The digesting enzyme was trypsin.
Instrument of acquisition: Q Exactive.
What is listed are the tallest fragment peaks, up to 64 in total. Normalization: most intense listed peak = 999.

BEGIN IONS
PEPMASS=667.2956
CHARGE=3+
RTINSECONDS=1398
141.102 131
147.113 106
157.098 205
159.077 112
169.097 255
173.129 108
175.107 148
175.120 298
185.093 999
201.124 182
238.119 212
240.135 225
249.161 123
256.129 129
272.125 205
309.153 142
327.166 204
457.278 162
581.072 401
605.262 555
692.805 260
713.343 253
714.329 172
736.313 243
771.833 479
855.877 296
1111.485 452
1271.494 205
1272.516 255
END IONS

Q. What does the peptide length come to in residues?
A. 17 amino acid residues.

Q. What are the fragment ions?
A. int(PA-CO) (141.10); int(AS) (159.08); int(PA) (169.10); int(SI-CO) (173.13); a2 (175.11); y1 (175.12); b2-H2O (185.09); int(SI) (201.12); int(SPA-H2O) (238.12); int(PAA) (240.14); int(SPA) (256.13); b3-H2O (272.13); int(SPAA) (327.17); y10++ (692.81); y5 (713.34); y11++ (736.31); y12++ (771.83); y14++ (855.88); y8 (1111.49); y9 (1271.49)

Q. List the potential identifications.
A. TTSPAASIC[+57.0215]TC[+57.0215]HNNFYR
Chance of being right: 99%

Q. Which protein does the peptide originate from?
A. Ephrin type-B receptor 3 (Ephb3, P54754), residues 302 to 318.